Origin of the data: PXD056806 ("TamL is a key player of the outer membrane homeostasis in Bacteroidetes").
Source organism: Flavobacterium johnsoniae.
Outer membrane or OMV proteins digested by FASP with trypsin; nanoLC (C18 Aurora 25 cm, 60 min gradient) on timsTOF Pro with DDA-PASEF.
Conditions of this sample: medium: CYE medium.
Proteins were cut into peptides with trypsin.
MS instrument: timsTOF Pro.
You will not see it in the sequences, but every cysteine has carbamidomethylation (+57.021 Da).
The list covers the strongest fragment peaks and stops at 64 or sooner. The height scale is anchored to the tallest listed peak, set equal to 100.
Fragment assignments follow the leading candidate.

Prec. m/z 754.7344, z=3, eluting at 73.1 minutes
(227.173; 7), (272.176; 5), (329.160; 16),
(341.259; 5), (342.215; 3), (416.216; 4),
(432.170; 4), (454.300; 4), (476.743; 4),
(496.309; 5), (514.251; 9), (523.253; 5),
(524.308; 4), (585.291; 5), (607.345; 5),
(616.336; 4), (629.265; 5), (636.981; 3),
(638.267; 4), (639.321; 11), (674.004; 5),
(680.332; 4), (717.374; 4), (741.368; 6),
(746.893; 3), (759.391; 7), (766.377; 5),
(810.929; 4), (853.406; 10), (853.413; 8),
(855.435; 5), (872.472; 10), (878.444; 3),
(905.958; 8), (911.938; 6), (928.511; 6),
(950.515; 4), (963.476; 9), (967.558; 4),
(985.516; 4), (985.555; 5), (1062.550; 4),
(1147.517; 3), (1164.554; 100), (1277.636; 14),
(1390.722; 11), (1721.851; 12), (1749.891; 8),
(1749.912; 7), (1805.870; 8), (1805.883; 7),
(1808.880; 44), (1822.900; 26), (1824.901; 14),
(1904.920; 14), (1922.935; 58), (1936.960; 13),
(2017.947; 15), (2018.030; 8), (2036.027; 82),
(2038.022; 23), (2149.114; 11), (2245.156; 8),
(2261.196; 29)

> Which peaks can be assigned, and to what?
- 227.173: b2+
- 416.216: LNST internal
- 432.170: NSTE internal
- 454.300: b4+
- 476.743: y8++
- 523.253: y4+
- 524.308: b5-NH3+
- 638.267: y5+
- 639.321: y11++
- 766.377: y6+
- 853.406: y7+
- 855.435: b8-NH3+
- 872.472: b8+
- 967.558: b9-H2O+
- 985.555: b9+
- 1147.517: y10-NH3+
- 1164.554: y10+
- 1277.636: y11+
- 1390.722: y12+
- 1721.851: y15+
- 1808.880: y16+
- 1904.920: y17-H2O+
- 1922.935: y17+
- 2018.030: y18-H2O+
- 2036.027: y18+
- 2149.114: y19+

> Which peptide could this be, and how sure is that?
1) LLLNSTETIIPDVSKDDFNK [99%]

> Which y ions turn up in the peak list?
y4, y5, y6, y7, y8, y10, y11, y12, y15, y16, y17, y18 and y19.

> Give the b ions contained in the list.
b2, b4, b8 and b9.

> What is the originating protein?
Outer membrane protein, cobalt-zinc-cadmium efflux system (SAMN05444388_1216, A0A1M5VY65), residues 205 to 224 (not unique: other genes encoding it, 1).